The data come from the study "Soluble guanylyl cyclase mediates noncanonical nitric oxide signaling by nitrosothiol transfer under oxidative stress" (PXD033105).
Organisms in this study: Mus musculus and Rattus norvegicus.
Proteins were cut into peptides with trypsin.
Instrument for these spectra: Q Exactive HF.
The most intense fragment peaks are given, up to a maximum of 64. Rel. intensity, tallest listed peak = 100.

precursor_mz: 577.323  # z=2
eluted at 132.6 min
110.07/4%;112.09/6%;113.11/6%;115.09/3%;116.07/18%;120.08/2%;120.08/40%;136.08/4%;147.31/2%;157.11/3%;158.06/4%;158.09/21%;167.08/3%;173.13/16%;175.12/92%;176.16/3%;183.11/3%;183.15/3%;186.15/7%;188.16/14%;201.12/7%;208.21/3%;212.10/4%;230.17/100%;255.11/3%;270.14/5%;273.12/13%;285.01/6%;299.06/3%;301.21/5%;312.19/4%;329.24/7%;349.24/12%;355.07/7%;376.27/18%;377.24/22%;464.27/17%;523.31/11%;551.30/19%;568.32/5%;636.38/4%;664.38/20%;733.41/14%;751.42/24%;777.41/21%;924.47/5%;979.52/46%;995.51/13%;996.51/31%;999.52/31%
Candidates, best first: {"[TMT6plex]-FSSLSLDR": "98%"}
Formula: C48[13C]4H85N12[15N]O16; Bond coverage: 6 of 7; Observed mass: 1152.631 Da
Explained peaks:
175.12 → y1 +R
777.41 → y7
377.24 → b1 +[TMT6plex]-F
464.27 → b2 +S
551.30 → b3 +S
664.38 → b4 +L
751.42 → b5 +S
979.52 → b7 +LD
157.11 → y1-H2O
158.09 → y1-NH3
273.12 → y2-NH3
733.41 → b5-H2O
349.24 → a1
523.31 → a3
568.32 → precursor-H2O(2+)
173.13 → internal SL-CO
183.11 → internal SL-H2O
201.12 → internal SL
112.09 → immonium R-NH3
120.08 → immonium F
230.17 → tag ion